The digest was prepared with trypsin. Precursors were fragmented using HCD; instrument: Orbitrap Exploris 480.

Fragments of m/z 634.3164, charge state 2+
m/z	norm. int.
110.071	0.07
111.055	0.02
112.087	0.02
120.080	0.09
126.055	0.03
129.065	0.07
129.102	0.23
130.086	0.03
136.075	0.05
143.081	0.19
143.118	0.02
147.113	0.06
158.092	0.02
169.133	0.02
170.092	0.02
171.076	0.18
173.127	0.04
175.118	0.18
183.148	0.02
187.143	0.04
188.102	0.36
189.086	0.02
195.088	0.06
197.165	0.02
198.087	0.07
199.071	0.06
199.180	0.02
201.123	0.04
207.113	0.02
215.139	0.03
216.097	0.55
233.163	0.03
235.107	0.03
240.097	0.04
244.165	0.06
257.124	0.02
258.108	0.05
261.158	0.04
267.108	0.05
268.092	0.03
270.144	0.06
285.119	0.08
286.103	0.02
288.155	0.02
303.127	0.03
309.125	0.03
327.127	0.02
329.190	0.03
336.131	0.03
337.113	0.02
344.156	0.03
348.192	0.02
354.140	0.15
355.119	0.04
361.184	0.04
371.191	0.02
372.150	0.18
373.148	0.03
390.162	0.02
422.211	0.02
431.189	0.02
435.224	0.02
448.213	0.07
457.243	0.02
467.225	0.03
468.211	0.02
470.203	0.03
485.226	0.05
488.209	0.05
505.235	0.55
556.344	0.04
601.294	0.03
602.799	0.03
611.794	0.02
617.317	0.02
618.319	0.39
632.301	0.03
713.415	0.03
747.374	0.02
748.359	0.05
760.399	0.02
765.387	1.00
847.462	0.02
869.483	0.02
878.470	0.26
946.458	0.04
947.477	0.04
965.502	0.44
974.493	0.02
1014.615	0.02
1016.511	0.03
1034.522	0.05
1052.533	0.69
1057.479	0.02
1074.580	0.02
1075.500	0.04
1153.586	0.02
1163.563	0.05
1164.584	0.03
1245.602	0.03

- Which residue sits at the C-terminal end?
  R, arginine.

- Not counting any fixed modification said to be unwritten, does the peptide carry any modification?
  No, there is none to report.

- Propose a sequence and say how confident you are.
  {"NTSSIFIGSGER": "99%"}

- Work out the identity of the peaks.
  112.087,immonium R-NH3
120.080,immonium F
158.092,y1-NH3+
171.076,TS-H2O internal
173.127,SI-CO internal
175.118,y1+
188.102,a2+
189.086,TS internal
198.087,b2-H2O+
199.071,b2-NH3+
201.123,SI internal
216.097,b2+
233.163,IF-CO internal
261.158,IF internal
270.144,SSI-H2O internal
285.119,b3-H2O+
286.103,b3-NH3+
288.155,SSI internal
303.127,b3+
344.156,y3-NH3+
348.192,SIF internal
361.184,y3+
372.150,b4-H2O+
390.162,b4+
431.189,y4-NH3+
435.224,SSIF internal
448.213,y4+
488.209,y5-NH3+
505.235,y5+
601.294,y6-NH3+
618.319,y6+
632.301,b6-H2O+
747.374,y7-H2O+
748.359,y7-NH3+
765.387,y7+
878.470,y8+
946.458,b10-H2O+
965.502,y9+
1034.522,y10-H2O+
1052.533,y10+
1075.500,b11-H2O+
1153.586,y11+

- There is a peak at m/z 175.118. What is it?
  mz=175.118; ion=y1+; description=the last residue (R), charge 1+

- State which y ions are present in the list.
  y1, y3, y4, y5, y6, y7, y8, y9, y10 and y11.

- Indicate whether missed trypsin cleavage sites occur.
  None were missed.